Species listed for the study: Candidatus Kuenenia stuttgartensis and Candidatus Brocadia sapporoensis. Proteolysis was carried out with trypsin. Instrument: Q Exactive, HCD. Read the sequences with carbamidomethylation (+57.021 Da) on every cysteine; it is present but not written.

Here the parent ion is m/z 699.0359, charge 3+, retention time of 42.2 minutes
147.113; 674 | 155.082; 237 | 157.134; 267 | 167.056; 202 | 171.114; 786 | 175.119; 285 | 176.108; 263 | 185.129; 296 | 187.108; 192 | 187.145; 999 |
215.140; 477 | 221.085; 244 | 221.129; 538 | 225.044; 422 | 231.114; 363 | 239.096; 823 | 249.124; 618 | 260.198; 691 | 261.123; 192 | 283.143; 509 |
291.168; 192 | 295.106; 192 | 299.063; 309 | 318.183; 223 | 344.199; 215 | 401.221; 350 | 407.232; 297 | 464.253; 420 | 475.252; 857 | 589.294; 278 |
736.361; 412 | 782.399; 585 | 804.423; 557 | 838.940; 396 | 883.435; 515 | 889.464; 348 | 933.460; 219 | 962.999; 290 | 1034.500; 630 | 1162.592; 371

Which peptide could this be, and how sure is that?
1. AVFTITGDKKTETENAEIK (prob. 0.99)

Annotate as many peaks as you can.
b2 (171.114) | y2 (260.198) | y1 (147.113) | y9 (1034.500) | y14^2 (782.399) | y7 (804.423) | y15^2 (838.940) | y10 (1162.592) | b4-18 (401.221) | y16^2 (889.464) | y17^2 (962.999) | b3 (318.183) | y8 (933.460)

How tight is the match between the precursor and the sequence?
By calculation the m/z is 699.0354, which means an error of +0.7 ppm.

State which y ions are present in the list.
y1, y2, y7, y8, y9, y10, y14, y15, y16 and y17.